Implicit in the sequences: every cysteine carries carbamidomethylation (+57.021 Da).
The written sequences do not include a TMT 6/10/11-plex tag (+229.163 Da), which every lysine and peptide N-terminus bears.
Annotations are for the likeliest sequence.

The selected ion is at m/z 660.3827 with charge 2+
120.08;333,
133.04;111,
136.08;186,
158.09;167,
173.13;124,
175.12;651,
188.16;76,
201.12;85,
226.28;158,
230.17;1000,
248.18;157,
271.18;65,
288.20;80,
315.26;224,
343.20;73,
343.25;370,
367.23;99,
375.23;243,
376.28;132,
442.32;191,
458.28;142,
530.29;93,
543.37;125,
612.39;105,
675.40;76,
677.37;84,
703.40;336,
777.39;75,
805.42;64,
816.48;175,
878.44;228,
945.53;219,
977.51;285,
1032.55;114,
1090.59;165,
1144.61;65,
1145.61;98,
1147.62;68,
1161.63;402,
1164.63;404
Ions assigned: 175.12 y1 | 288.20 y2 | 375.23 y3 | 777.39 y6 | 878.44 y7 | 977.51 y8 | 343.25 b1 | 442.32 b2 | 543.37 b3 | 703.40 b4 | 816.48 b5 | 945.53 b6 | 1032.55 b7 | 158.09 y1-17 | 271.18 y2-17 | 315.26 a1 | 675.40 a4 | 173.13 internal VT-28 | 201.12 internal VT | 133.04 immonium C(cam) | 230.17 tag ion
Call: LVTCLESLR
Confidence: firm, 99%
PTMs: only the fixed ones
Chemical formula: C54[13C]4H103N14[15N]O17S
Precursor mass error: +2.0 ppm
Bonds covered: 8 of 8
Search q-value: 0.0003
Protein: Protein diaphanous homolog 3 (DIAPH3, Q9NSV4)
Location: 192-200
Species: Homo sapiens
Neutral mass: 1318.751 Da
Order not fixed by the main ion series: none

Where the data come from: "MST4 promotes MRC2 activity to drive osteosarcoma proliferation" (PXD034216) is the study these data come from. Species of origin: Homo sapiens. Recorded for this sample: strain: SaOS-2; material: osteosarcoma cells; tmt mix: MST4 overexpression and empty vector control, three replicates each. enzyme=trypsin. Mass spectrometer: Orbitrap Fusion. Fragmentation method: HCD.